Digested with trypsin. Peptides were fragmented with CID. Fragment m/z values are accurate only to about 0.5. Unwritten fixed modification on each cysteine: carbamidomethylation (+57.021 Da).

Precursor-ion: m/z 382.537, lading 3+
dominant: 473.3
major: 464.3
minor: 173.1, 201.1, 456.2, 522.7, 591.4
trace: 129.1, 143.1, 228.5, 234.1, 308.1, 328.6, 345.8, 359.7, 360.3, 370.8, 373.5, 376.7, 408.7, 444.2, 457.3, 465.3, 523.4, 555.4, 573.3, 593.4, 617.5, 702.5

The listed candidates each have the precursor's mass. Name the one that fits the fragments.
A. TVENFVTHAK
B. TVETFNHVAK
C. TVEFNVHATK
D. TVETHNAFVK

A; TVENFVTHAK.

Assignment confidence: 99%
Annotated peaks:
y8^2: 473.3
y8-H2O^2 or b8^2: 464.3
a2: 173.1
y4: 456.2
b2: 201.1
y9^2: 522.7
b5: 591.4
y4+i: 457.3
y5: 555.4
y7^2: 408.7
y6: 702.5